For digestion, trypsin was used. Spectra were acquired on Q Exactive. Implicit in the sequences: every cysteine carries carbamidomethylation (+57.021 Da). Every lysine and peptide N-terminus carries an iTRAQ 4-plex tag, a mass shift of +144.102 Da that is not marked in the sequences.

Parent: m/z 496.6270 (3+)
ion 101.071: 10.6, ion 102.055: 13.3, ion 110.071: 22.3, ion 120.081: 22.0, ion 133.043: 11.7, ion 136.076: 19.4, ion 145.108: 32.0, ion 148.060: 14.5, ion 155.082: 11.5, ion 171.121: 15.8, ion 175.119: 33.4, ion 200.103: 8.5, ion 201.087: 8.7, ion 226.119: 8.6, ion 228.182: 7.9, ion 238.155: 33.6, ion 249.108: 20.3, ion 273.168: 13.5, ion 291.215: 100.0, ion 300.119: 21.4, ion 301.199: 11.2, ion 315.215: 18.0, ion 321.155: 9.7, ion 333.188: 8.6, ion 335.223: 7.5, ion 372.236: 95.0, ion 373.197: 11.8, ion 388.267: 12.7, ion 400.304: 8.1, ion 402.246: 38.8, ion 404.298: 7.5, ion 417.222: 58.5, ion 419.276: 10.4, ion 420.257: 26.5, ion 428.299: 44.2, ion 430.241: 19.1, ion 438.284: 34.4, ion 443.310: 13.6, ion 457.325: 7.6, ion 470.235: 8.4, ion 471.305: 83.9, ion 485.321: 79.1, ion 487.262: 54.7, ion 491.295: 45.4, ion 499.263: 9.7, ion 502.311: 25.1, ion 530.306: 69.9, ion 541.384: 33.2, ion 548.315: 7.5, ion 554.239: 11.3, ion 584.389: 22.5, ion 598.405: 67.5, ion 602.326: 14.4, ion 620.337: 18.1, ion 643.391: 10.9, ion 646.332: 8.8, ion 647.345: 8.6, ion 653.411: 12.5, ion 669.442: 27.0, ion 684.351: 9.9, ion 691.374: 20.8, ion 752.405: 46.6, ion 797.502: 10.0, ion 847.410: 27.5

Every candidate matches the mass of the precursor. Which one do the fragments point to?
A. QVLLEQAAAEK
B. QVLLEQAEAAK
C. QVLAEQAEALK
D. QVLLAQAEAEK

Best fit: D
Matched b and y ion counts: 7 for A, 5 for B, 6 for C and 11 for D.

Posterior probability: 0.99
Fragment ions: y1 291.22 | y2 420.26 | y3 491.30 | y4 620.34 | y5 691.37 | b1 273.17 | b2 372.24 | b3 485.32 | b4 598.41 | b5 669.44 | b6 797.50 | y2-H2O 402.25 | y4-H2O 602.33 | a3 457.33 | imm(Q) 101.07 | imm(E) 102.06 | cleaved tag 145.11